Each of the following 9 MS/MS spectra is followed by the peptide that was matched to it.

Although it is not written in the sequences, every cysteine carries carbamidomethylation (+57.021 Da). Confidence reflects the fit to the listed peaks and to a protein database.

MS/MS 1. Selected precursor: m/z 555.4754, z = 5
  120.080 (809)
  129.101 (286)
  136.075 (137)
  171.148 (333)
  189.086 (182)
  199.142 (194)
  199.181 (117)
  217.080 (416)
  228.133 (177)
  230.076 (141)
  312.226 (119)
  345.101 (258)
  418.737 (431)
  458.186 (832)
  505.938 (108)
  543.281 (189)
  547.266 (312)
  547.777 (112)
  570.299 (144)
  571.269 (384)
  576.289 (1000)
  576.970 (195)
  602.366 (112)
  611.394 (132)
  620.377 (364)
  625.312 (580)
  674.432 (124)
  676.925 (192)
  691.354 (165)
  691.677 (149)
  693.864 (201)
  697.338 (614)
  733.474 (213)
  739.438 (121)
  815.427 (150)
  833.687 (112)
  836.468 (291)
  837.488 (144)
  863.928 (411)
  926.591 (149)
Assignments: 602.366: y5; 836.468: y7; 418.737: y7^2+; 863.928: y15^2+; 576.289: y15^3+; 625.312: y16^3+; 697.338: y18^3+; 228.133: b2; 458.186: b4; 571.269: b5; 129.101: y1-18; 189.086: SE-28 internal; 217.080: SE internal; 230.076: ND internal; 345.101: NDD internal; 120.080: F immonium
Suggested sequence: INDDLISEFPDKFGSCVPHTTRPK
Chance of being right: 0.90
PTMs: only the fixed ones
Observed mass: 2772.341 Da
Order not fixed by the main ion series: I1-N2, S7-E8, P10-V17, P18-H19, T20-K24

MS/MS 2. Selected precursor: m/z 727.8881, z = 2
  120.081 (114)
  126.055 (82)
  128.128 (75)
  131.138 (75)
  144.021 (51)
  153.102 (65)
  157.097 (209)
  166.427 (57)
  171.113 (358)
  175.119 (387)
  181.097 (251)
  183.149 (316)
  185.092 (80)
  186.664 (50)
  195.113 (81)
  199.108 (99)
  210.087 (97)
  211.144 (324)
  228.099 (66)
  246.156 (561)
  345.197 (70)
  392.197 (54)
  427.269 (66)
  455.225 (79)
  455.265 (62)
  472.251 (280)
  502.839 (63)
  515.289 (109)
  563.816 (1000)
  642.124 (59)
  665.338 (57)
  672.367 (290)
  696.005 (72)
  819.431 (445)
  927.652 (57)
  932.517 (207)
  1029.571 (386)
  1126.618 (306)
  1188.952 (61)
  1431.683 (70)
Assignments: 175.119: y1; 246.156: y2; 472.251: y4; 672.367: y6; 819.431: y7; 932.517: y8; 1029.571: y9; 515.289: y9^2+; 1126.618: y10; 563.816: y10^2+; 228.099: b2; 455.225: y4-17; 210.087: b2-18; 171.113: PT-28 internal; 181.097: PT-18 internal; 183.149: PL-28 internal; 195.113: PP internal; 199.108: PT internal; 211.144: PL internal; 455.265: PPLF internal; 120.081: F immonium
Suggested sequence: [+43.0058]-SPTPPLFSLPEAR
Chance of being right: 0.99
PTMs: carbamylation on the N-terminus
Protein match: THO complex subunit 1 (THOC1, Q96FV9)
Organism: Homo sapiens
Observed mass: 1453.762 Da
Order not fixed by the main ion series: S1-P2, S8-L9, P10-E11

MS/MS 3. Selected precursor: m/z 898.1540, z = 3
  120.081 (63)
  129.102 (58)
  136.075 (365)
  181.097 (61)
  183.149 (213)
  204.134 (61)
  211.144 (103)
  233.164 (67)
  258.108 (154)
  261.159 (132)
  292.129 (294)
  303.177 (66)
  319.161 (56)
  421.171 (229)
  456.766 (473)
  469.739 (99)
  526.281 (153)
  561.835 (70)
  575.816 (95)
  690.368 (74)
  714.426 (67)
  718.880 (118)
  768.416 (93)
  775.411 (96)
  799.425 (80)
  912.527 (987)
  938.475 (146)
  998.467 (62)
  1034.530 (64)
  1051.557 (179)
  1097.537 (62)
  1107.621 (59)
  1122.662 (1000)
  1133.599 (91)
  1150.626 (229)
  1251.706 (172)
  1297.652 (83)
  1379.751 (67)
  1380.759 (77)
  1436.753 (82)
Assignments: 303.177: y2; 714.426: y6; 912.527: y8; 456.766: y8^2+; 1122.662: y10; 561.835: y10^2+; 1251.706: y11; 1379.751: y12; 775.411: b6; 938.475: b7; 469.739: b7^2+; 1051.557: b8; 526.281: b8^2+; 1150.626: b9; 575.816: b9^2+; 1034.530: b8-17; 1133.599: b9-17; 183.149: PI-28 internal; 211.144: PI internal; 258.108: QE internal; 292.129: QY internal; 421.171: YQE internal; 136.075: Y immonium; 1380.759: y12 iso1
Suggested sequence: [+43.0058]-KLAQQYYLVYQEPIPTAQLVQR
Chance of being right: 0.90
PTMs: carbamylation on the N-terminus
Protein match: Proteasome subunit alpha type-2 (PSMA2, P25787)
Organism: Homo sapiens
Observed mass: 2691.440 Da
Order not fixed by the main ion series: K1-Y6, P13-I14, P15-T16, A17-V20, Q21-R22

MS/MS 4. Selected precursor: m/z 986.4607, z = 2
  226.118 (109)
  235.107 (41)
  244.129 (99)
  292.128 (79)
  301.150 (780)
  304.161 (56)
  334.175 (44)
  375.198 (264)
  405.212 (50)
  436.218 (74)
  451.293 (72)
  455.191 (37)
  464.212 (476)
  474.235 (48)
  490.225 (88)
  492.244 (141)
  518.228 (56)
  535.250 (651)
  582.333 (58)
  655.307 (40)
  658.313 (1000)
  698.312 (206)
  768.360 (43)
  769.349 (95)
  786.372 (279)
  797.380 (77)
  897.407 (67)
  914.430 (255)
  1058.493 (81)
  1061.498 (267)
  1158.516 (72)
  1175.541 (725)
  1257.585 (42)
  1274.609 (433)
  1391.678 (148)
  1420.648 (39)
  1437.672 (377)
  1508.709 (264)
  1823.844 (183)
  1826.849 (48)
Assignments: 304.161: y2; 375.198: y3; 490.225: y4; 658.313: y6; 786.372: y7; 914.430: y8; 1061.498: y9; 1175.541: y10; 1274.609: y11; 1437.672: y12; 1508.709: y13; 244.129: b2; 301.150: b3; 464.212: b4; 535.250: b5; 698.312: b6; 797.380: b7; 1058.493: b9; 768.360: y7-18; 769.349: y7-17; 897.407: y8-17; 1158.516: y10-17; 1257.585: y11-17; 1420.648: y12-17; 226.118: b2-18; 436.218: a4; 235.107: YA internal; 292.128: GYA internal; 334.175: LGY internal; 405.212: LGYA internal; 455.191: GYAY internal
Suggested sequence: [+43.0058]-SLGYAYVNFQQPADAER
Chance of being right: 0.99
PTMs: carbamylation on the N-terminus
Observed mass: 1970.907 Da
Order not fixed by the main ion series: S1-L2, P12-A13, E16-R17

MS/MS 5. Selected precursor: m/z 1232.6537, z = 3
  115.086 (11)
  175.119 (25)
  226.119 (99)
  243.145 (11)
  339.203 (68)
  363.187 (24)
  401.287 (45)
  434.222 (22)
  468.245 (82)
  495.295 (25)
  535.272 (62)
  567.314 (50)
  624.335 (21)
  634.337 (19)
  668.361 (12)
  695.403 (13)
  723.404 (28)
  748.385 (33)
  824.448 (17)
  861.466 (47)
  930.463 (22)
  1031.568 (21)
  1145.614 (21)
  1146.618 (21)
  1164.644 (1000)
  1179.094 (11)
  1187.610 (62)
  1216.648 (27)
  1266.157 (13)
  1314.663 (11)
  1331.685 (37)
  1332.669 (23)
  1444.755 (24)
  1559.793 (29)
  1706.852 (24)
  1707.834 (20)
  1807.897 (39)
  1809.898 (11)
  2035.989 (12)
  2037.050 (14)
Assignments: 363.187: y3; 434.222: y4; 535.272: y5; 634.337: y6; 748.385: y7; 861.466: y8; 1031.568: y10; 1145.614: y11; 1216.648: y12; 1331.685: y13; 1444.755: y14; 1559.793: y15; 1706.852: y16; 1807.897: y17; 2035.989: y19; 1187.610: y22^2+; 1332.669: b25^2+; 1314.663: y13-17; 1179.094: y22-17^2+; 339.203: PQI internal; 468.245: PQIE internal; 567.314: PQIEV internal; 668.361: PQIEVT internal; 1146.618: y11 iso1
Suggested sequence: FDLTGIPPAPRGVPQIEVTFDIDANGILNVTATDK at M+1
Chance of being right: 0.90
PTMs: none
Protein match: Heat shock 70 kDa protein 1-like (HSPA1L, P34931)
Organism: Homo sapiens
Observed mass: 3694.939 Da (M+1 peak)
Order not fixed by the main ion series: F1-V13, P14-I16, E17-V18, G26-I27, T33-K35

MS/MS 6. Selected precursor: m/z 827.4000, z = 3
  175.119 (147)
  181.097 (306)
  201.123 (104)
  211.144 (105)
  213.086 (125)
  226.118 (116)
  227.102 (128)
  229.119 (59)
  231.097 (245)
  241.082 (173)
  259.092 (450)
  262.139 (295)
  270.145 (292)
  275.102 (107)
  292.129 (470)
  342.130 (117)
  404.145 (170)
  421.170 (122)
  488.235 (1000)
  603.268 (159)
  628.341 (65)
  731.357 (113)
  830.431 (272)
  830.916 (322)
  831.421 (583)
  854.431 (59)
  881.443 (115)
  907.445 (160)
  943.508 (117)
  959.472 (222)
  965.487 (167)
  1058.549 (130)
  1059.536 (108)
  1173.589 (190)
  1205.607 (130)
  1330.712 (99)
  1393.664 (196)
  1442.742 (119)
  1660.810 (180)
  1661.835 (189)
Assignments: 262.139: y2; 488.235: y4; 603.268: y5; 731.357: y6; 830.431: y7; 959.472: y8; 1058.549: y9; 1205.607: y10; 1393.664: y12; 1660.810: y15; 830.916: y15^2+; 881.443: y16^2+; 965.487: y18^2+; 259.092: b2; 241.082: b2-18; 404.145: b3-18; 231.097: a2; 201.123: VE-28 internal; 213.086: DP internal; 226.118: QP internal; 227.102: PE internal; 229.119: VE internal; 270.145: PAT internal; 292.129: YQ internal; 342.130: DPE internal; 421.170: EYQ internal; 831.421: y15^2+ iso1
Suggested sequence: EEYQPATPGLGMFVEVKDPEDK at M+1
Chance of being right: 0.90
PTMs: none
Protein match: Transmembrane emp24 domain-containing protein 9 (TMED9, Q9BVK6)
Organism: Homo sapiens
Observed mass: 2479.178 Da (M+1 peak)
Order not fixed by the main ion series: Y3-Q4, P5-A6, P8-L10, G11-M12, P19-E20, D21-K22

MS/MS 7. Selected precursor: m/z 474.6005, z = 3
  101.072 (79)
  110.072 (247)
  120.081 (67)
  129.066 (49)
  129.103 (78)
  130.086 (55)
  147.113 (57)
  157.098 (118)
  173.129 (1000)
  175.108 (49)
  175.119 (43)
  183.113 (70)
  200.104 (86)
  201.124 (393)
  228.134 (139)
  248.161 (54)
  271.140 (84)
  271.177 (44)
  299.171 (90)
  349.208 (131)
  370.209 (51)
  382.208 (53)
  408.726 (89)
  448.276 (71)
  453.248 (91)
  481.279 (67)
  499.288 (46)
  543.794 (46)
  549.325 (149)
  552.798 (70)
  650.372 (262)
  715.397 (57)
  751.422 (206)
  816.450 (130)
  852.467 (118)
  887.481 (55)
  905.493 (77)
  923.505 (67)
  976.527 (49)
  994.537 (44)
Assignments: 147.113: y1; 248.161: y2; 349.208: y3; 175.108: y3^2+; 448.276: y4; 549.325: y5; 650.372: y6; 751.422: y7; 852.467: y8; 923.505: y9; 994.537: y10; 201.124: b2; 499.288: b6; 129.103: y1-18; 130.086: y1-17; 905.493: y9-18; 453.248: y9-18^2+; 976.527: y10-18; 552.798: y12-18^2+; 183.113: b2-18; 481.279: b6-18; 173.129: a2; 101.072: GA-28 internal; 129.066: GA internal; 157.098: VG internal; 200.104: GAA internal; 228.134: VGA internal; 271.140: GAAA internal; 299.171: VGAA internal
Suggested sequence: TVVGAAATTTTVTTK
Chance of being right: 0.99
PTMs: none
Protein match: Homeodomain-interacting protein kinase 1 (HIPK1, Q86Z02)
Organism: Homo sapiens
Observed mass: 1420.780 Da
Order not fixed by the main ion series: T1-V2, V3-A5

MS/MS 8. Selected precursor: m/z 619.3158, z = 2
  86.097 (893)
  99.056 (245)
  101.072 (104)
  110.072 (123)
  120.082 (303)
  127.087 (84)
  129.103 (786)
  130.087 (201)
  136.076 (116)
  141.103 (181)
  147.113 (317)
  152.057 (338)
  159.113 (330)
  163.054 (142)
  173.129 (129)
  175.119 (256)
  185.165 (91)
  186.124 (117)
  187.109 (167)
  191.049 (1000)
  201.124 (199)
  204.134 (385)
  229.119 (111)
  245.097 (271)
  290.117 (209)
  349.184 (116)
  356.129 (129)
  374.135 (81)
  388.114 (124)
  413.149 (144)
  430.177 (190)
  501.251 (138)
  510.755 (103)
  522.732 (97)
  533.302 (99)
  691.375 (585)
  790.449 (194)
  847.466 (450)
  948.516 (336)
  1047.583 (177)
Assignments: 175.119: y1; 349.184: y3; 533.302: y5; 691.375: y7; 790.449: y8; 847.466: y9; 948.516: y10; 1047.583: y11; 191.049: b1; 290.117: b2; 430.177: b4-18; 163.054: a1; 173.129: VT-28 internal; 201.124: VT internal; 86.097: L/I immonium
Suggested sequence: [+43.0058]-M[+15.9949]VTGVASALSSR
Chance of being right: 0.99
PTMs: carbamylation on the N-terminus and oxidation on M1
Protein match: Hemoglobin subunit gamma-2 (HBG2, P69892)
Organism: Homo sapiens
Observed mass: 1236.617 Da
Order not fixed by the main ion series: A6-S7, A8-L9

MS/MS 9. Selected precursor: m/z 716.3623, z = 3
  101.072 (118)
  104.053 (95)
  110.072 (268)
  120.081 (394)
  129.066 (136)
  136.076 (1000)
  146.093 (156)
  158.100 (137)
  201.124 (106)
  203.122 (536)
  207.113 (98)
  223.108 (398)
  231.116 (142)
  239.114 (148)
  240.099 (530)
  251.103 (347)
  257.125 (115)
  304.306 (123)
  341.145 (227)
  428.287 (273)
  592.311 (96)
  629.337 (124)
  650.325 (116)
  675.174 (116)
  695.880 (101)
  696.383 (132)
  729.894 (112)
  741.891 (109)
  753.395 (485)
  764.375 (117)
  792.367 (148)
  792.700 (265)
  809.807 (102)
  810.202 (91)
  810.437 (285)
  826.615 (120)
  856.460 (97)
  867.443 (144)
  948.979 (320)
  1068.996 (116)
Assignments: 629.337: y6; 856.460: y8; 695.880: y13^2+; 753.395: y14^2+; 867.443: y16^2+; 948.979: y17^2+; 251.103: b2; 223.108: a2; 110.072: H immonium; 136.076: Y immonium; 696.383: y13^2+ iso1
Suggested sequence: YSYDLN[+0.9840]GNLHLLNPGNSVR
Chance of being right: 0.85
Other possibilities: YSYDLNGN[+0.9840]LHLLNPGNSVR - 0.05
The fragments leave the site open.
PTMs: deamidation on N6
Protein match: Teneurin-2 (TENM2, Q9NT68)
Organism: Homo sapiens
Observed mass: 2146.065 Da
Order not fixed by the main ion series: Y1-S2, D4-L5, G7-L11, L12-N13, P14-R19

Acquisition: In terms of species, the sample is from Homo sapiens. Protease used: trypsin. Fragmentation technique: HCD.